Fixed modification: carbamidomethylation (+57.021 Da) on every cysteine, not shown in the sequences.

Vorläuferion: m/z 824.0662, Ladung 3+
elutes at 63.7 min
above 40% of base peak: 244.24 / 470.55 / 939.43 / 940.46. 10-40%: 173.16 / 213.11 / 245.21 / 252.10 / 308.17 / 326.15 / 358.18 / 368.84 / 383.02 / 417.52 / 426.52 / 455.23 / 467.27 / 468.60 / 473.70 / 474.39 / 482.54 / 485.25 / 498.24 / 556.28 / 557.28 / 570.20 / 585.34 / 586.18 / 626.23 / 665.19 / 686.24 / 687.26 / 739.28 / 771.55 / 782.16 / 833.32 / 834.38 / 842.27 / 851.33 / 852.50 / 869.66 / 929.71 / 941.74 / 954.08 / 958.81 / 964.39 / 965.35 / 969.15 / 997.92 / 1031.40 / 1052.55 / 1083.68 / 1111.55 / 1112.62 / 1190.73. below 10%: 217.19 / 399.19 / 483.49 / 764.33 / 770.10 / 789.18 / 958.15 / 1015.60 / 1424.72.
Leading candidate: ETIEDVEEMLNNLPGVTSVHSR selected as M+1 [0.45] / ETIEDVEEMLNN(deam)LPGVTSVHSR [0.20] / ETIEDVEEMLN(deam)NLPGVTSVHSR [0.20]
Protein's organism: Homo sapiens; Precursor neutral mass: 2469.177 Da (M+1 peak)
Peaks accounted for (first sequence): b2-18 213.11 | b3-18 326.15 | y3 399.19 | b4-18 455.23 | y9^2 470.55 | y4 498.24 | b5-18 570.20 | y5 585.34 | y6 686.24 | y8 842.27 | y9 939.43 | y17^2 941.74 | y10 1052.55

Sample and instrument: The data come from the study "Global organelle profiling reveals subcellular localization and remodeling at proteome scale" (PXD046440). Species listed for the study: Homo sapiens and Human coronavirus OC43. Conditions of this sample: strain: HEK293; material: cells. Digested with trypsin. Acquisition: HCD on Orbitrap Fusion Lumos. Fragments were measured at unit resolution, so match them within 0.5 m/z.